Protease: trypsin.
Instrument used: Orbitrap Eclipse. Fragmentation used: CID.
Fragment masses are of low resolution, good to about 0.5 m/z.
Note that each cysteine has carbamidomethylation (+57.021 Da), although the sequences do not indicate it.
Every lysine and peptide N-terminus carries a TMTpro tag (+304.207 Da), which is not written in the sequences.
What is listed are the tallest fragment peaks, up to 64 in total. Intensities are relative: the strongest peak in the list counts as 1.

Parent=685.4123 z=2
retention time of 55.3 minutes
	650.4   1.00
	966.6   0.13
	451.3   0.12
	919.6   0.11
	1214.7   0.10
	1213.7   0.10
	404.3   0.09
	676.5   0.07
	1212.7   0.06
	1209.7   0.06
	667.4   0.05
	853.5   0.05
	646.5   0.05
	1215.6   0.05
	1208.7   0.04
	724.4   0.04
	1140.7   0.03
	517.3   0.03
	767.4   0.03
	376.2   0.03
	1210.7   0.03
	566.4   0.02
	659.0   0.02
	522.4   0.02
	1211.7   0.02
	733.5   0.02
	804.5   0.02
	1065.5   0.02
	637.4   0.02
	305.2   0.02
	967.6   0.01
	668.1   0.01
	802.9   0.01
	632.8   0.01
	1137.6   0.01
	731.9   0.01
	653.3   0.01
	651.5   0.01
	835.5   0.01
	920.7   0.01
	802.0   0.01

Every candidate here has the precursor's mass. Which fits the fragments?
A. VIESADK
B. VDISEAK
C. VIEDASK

Answer: A

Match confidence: secure, 99%
Peak labels:
y6 966.6
y1 451.3
b6 919.6
b1 404.3
precursor-H2O++ 676.5
y5 853.5
b3 646.5
y4 724.4
b2 517.3
a1 376.2
y2 566.4
b5 804.5
y3 637.4
y6 13C 967.6
y5-H2O 835.5
b6 13C 920.7